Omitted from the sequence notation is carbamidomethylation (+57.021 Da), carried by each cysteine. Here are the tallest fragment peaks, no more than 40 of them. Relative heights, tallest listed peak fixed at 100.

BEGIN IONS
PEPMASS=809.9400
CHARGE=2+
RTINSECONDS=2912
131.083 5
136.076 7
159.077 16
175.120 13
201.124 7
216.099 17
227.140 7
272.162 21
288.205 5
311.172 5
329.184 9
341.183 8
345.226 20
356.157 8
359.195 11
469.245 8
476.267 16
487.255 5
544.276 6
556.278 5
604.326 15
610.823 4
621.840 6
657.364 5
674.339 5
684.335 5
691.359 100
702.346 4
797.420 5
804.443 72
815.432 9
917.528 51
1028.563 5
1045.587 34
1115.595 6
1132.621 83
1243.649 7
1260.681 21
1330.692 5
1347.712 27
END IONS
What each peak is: 131.083 a2 | 159.077 b2 | 175.120 y1 | 201.124 internal-LS | 216.099 internal-SQ | 272.162 b3 | 288.205 y2 | 311.172 internal-LSQ-H2O | 329.184 internal-LSQ | 341.183 b4-H2O | 345.226 y3 | 359.195 b4 | 469.245 b5-H2O | 476.267 y4 | 487.255 b5 | 556.278 b6-H2O | 604.326 y5 | 621.840 y11-H2O 2+ | 674.339 y6-NH3 | 684.335 b7-H2O | 691.359 y6 | 702.346 b7 | 797.420 b8-H2O | 804.443 y7 | 815.432 b8 | 917.528 y8 | 1028.563 y9-NH3 | 1045.587 y9 | 1115.595 y10-NH3 | 1132.621 y10 | 1243.649 y11-NH3 | 1260.681 y11 | 1330.692 y12-NH3 | 1347.712 y12
Likeliest peptide: SALSQSQLISQMGIR
P(correct): 99%
Modified residues: none
Elemental formula: C67H119N21O23S
Theoretical neutral mass: 1617.8508 Da
Share of listed intensity explained: 94%
Backbone bonds with an ion: 13 of 14
Species: Homo sapiens
Observed mass: 1617.865 Da
Order not shown by the fragments: S1-A2

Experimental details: Sample origin: Homo sapiens. The fragments were produced by HCD.